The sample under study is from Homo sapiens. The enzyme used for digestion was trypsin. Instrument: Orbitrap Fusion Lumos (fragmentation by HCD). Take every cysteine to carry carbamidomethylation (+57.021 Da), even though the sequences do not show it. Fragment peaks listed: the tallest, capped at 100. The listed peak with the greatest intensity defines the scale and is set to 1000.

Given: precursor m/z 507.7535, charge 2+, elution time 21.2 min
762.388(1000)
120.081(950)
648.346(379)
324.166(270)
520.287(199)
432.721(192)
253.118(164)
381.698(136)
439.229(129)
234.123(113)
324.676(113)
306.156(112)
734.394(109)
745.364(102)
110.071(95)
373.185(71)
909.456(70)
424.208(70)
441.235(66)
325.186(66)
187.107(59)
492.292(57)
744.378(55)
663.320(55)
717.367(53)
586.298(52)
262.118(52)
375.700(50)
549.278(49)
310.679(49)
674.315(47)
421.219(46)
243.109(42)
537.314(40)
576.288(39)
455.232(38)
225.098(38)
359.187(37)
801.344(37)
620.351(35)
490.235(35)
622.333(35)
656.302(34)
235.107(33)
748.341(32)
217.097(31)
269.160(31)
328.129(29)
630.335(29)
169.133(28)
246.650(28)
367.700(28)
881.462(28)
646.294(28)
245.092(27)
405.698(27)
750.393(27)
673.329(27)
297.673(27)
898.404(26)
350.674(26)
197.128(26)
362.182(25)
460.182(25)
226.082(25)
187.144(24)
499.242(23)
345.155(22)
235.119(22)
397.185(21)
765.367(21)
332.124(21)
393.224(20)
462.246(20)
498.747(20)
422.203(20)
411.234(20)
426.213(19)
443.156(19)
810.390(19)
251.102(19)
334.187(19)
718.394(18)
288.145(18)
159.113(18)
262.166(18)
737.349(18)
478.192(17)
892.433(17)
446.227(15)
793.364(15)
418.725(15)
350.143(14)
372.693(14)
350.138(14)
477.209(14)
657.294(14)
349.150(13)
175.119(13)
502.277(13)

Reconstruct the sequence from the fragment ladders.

The precursor m/z of 507.7535 at charge 2+ translates to a neutral mass of 1013.492 Da.

Reading from the N-terminal end, the b series starts at a proton (1.007):
b2 187.107: +186.100 = possibly S + V (order not shown)
b3 324.166: +137.059 = H
b4 421.219: +97.053 = P
b5 520.287: +99.068 = V
b6 648.346: +128.059 = Q
b7 762.388: +114.042 = N
b8 909.456: +147.068 = F
(MH+ - H2O) less the final b ion: 87.03 = S

The steps fix {186.100}HPVQNFS, where a mass stands for residues that they leave open.

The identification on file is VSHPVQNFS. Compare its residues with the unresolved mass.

186.100 = VS (calculated 186.100)
Calculated mass 1013.493 Da; observed 1013.492 Da.

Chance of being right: 0.99
Peak labels: imm H (110.071), imm F (120.081), a2 (159.113), internal-PV-28 (169.133), b2 (187.107), internal-PV (197.128), internal-SH (225.098), internal-NF-28 (234.123), y2-18 (235.107), internal-HP (235.119), internal-QN (243.109), y2 (253.118), internal-NF (262.118), b3-18 (306.156), b3 (324.166), b6^2 (324.676), internal-PVQ (325.186), internal-HPV (334.187), y3-18 (349.150), y3-17 (350.138), b7-18^2 (372.693), b7-17^2 (373.185), b7^2 (381.698), a4 (393.224), y7-18^2 (405.698), b4 (421.219), internal-PVQN (439.229), b8-18^2 (446.227), b8^2 (455.232), internal-HPVQ (462.246), y4-18 (477.209), y4-17 (478.192), a5 (492.292), parent-18^2 (498.747), parent-17^2 (499.242), b5-18 (502.277), b5 (520.287), internal-PVQNF (586.298), a6 (620.351), b6-18 (630.335), b6 (648.346), y6-18 (673.329), y6-17 (674.315), a7 (734.394), b7-18 (744.378), b7-17 (745.364), b7 (762.388), y7-18 (810.390), a8 (881.462), b8-17 (892.433), y8-17 (898.404), b8 (909.456)